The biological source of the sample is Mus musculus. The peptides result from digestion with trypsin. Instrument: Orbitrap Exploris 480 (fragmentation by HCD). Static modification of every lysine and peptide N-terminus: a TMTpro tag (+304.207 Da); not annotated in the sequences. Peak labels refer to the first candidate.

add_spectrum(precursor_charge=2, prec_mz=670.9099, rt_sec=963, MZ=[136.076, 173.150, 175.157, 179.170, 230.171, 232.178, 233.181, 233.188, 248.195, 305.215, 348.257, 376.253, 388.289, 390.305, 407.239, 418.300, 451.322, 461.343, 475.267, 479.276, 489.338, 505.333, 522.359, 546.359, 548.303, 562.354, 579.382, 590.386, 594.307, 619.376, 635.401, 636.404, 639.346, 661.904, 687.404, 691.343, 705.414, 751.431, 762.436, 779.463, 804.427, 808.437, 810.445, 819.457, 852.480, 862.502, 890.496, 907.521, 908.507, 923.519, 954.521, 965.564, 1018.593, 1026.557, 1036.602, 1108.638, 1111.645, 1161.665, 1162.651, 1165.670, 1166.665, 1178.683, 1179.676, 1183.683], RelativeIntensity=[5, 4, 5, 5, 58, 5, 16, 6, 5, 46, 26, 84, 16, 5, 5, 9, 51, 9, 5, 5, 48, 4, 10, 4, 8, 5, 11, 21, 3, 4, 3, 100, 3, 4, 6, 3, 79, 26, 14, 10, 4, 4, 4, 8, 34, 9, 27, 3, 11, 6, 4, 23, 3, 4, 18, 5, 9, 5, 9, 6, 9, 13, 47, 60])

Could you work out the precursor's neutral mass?
Neutral mass = 2 × (m/z − 1.00728) = 1339.805 Da.

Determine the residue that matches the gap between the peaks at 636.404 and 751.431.
Taking the difference yields 115.027, in agreement with aspartate (D), residue mass 115.027.

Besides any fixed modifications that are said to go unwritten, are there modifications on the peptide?
No.

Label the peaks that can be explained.
305.215 (intact tag); 348.257 (a1+); 376.253 (b1+); 451.322 (y1+); 461.343 (a2+); 489.338 (b2+); 562.354 (y2-NH3+); 579.382 (y2+); 590.386 (b3+); 619.376 (y3-NH3+); 636.404 (y3+); 661.904 (precursor-H2O++); 687.404 (b4-H2O+); 705.414 (b4+); 751.431 (y4+); 762.436 (b5+); 852.480 (y5+); 862.502 (a6+); 890.496 (b6+); 965.564 (y6+)

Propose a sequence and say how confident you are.
ALTDGQK, near certain